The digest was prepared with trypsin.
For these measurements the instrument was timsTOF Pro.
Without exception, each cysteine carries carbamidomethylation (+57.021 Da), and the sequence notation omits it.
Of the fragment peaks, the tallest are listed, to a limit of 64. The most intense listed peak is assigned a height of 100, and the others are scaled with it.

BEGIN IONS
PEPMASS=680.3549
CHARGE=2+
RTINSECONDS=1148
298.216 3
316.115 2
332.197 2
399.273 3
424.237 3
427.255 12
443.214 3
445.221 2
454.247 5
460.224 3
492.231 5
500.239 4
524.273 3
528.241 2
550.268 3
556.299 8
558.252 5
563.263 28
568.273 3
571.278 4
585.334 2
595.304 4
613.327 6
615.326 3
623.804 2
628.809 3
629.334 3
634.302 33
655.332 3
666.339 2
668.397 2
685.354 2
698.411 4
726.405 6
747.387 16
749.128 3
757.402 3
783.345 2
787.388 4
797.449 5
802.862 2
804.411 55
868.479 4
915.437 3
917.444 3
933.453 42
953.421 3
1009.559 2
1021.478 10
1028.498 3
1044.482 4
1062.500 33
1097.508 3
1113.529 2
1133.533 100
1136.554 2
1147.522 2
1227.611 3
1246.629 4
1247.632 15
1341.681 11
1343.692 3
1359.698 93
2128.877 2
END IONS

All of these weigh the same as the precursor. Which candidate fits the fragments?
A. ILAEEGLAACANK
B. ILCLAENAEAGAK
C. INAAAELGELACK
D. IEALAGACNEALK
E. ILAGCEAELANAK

Candidate A: ILAEEGLAACANK. b and y ions matched: 19 for A, 3 for B, 3 for C, 4 for D and 7 for E.

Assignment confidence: secure
Ions assigned:
mz,ion
332.20,y3
492.23,y4
563.26,y5
634.30,y6
747.39,y7
804.41,y8
933.45,y9
1062.50,y10
1133.53,y11
1246.63,y12
623.80,y12++
298.22,b3
427.26,b4
556.30,b5
613.33,b6
726.41,b7
797.45,b8
868.48,b9
1028.50,b10
787.39,y8-NH3
915.44,y9-H2O
1044.48,y10-H2O
558.25,y11-H2O++
595.30,b6-H2O
698.41,a7
1359.70,precursor
316.12,int. EEG
443.21,int. LAEE